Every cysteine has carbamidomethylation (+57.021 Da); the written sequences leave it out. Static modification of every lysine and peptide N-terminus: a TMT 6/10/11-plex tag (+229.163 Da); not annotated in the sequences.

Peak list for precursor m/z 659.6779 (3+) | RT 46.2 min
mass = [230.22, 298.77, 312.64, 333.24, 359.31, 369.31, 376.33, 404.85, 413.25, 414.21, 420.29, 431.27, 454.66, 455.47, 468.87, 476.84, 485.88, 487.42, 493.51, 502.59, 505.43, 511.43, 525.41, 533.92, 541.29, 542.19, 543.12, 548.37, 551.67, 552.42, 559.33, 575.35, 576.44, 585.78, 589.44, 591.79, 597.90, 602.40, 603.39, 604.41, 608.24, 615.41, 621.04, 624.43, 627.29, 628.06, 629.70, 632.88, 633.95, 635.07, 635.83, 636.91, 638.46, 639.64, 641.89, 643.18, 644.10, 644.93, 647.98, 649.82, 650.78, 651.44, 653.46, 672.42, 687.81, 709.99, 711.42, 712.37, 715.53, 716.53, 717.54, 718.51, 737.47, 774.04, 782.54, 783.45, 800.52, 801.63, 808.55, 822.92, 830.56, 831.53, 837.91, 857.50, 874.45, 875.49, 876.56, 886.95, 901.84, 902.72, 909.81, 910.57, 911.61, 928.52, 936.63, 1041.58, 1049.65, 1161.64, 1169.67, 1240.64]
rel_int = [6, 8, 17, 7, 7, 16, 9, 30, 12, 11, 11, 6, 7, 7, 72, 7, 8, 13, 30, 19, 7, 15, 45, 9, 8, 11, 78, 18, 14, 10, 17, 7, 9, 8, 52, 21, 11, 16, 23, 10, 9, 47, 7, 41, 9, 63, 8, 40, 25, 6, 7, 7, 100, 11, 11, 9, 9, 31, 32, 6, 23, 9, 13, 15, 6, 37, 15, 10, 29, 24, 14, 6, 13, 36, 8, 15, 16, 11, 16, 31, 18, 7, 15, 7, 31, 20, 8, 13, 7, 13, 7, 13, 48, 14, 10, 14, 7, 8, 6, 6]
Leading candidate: EQHLAQLQQLQQM[Oxidation]H
Assignment confidence: 0.99
Competing matches: none
Chemical formula: C81[13C]4H138N25[15N]O26S | Theoretical neutral mass: 1976.0101 Da | Error: +0.9 ppm | Explained intensity: 35% | Bond coverage: 13 of 13 | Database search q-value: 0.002 | Measured neutral mass: 1976.012 Da | Peptide ends: one end was not made by the enzyme
Peaks accounted for:
* 431.27 = y3
* 559.33 = y4
* 672.42 = y5
* 800.52 = y6
* 928.52 = y7
* 1041.58 = y8
* 1169.67 = y9
* 585.78 = y9++
* 1240.64 = y10
* 621.04 = y10++
* 359.31 = b1
* 487.42 = b2
* 624.43 = b3
* 312.64 = b3++
* 737.47 = b4
* 369.31 = b4++
* 808.55 = b5
* 404.85 = b5++
* 936.63 = b6
* 468.87 = b6++
* 1049.65 = b7
* 525.41 = b7++
* 589.44 = b8++
* 653.46 = b9++
* 709.99 = b10++
* 774.04 = b11++
* 837.91 = b12++
* 911.61 = b13++
* 413.25 = y3-H2O
* 541.29 = y4-H2O
* 542.19 = y4-NH3

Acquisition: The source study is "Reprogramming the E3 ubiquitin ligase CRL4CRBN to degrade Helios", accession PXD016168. Sample species: Homo sapiens. Sample conditions: run type: fraction series; strain: Jurkat; material: cells; health: T-cell acute lymphoblastic leukemia cell line; time: 4 hours; tmt channels: vehicle (DMSO) x3, ALV1 1 µM, ALV2 1 µM; fraction: 12. Digest: trypsin. Data were collected with CID fragmentation on Orbitrap Fusion Lumos. Fragment m/z values are accurate only to about 0.5.